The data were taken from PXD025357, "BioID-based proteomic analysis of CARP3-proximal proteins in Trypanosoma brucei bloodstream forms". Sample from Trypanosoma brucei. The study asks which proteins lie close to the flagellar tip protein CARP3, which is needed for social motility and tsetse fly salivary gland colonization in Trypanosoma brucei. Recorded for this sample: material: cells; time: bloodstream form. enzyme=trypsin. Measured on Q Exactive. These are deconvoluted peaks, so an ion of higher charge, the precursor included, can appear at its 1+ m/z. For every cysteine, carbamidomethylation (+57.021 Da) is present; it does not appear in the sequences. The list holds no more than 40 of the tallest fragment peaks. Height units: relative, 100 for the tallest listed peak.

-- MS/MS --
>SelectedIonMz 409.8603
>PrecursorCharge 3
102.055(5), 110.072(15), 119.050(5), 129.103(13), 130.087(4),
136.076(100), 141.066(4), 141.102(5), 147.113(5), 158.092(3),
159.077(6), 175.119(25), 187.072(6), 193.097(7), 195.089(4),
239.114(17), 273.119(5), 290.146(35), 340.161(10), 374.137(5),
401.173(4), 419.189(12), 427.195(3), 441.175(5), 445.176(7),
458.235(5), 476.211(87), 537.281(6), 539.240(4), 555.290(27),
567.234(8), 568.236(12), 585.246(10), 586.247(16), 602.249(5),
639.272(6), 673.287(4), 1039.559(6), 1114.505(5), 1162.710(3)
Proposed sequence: APEM[+15.9949]LDPSSHK - 90%
Calculated mass: 1226.5601 Da | Precursor mass error: -0.9 ppm | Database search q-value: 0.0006 | Stretches of unproven order: A1-M4, L5-D6, S8-H10
What each peak is: 102.055 Imm-E, 110.072 Imm-H, 129.103 y1-18, 130.087 y1-17, 141.102 a2, 147.113 y1, 445.176 b4, 458.235 y4, 537.281 y5-18, 555.290 y5, 673.287 b6